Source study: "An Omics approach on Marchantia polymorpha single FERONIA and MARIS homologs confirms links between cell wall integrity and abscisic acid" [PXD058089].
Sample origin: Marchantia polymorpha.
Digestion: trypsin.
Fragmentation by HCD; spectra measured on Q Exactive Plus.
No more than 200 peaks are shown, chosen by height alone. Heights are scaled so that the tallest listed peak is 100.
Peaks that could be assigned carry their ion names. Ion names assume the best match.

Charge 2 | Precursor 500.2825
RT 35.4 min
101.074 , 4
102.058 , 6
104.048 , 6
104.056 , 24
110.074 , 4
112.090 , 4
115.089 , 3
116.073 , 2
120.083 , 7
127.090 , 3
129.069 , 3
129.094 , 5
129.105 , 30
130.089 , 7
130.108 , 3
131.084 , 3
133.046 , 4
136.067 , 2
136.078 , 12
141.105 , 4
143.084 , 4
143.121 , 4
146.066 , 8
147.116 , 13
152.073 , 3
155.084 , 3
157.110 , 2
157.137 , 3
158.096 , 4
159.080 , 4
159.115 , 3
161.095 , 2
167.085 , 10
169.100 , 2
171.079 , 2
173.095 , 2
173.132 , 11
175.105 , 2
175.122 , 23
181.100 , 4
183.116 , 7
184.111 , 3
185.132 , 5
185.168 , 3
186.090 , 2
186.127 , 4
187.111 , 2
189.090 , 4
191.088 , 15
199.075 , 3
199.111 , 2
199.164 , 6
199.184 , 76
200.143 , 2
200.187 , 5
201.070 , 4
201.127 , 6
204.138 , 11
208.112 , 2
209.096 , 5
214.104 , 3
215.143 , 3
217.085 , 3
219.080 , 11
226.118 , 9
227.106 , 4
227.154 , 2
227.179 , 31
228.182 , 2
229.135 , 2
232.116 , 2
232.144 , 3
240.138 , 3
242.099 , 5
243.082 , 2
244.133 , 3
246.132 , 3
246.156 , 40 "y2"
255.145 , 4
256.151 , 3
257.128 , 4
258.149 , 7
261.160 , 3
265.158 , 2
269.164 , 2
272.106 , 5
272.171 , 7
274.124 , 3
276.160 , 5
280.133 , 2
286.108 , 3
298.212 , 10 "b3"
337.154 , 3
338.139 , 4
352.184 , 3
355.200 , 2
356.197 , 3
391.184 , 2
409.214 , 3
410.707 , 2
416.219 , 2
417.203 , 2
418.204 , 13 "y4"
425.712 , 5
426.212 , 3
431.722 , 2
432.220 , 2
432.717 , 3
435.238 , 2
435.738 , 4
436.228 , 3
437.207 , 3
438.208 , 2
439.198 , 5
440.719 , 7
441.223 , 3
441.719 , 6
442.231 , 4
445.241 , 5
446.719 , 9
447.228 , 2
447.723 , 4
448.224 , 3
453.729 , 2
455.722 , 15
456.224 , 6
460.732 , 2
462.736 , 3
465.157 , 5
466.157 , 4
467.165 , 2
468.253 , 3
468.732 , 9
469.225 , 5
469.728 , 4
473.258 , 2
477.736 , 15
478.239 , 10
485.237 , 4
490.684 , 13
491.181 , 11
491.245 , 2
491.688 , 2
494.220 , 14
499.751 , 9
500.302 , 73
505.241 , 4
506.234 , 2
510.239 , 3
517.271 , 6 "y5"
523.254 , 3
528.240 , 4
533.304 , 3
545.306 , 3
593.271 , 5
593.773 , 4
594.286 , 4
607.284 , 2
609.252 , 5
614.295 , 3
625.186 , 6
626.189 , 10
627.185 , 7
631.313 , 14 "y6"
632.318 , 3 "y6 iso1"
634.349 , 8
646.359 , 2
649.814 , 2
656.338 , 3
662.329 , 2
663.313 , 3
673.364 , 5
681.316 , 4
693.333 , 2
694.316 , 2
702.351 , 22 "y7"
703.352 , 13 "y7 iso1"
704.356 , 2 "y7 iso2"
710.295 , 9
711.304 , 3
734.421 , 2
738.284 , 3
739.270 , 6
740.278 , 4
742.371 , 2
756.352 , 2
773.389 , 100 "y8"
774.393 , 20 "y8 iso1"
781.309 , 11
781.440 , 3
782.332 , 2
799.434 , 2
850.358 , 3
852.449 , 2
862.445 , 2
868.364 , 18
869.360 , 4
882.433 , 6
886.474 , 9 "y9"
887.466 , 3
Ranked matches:
1. IIAANVGDAR (prob. 0.99)
Modified residues: none
Chemical formula: C42H74N14O14
Backbone bonds with an ion: 7 of 9
Neutral mass: 998.550 Da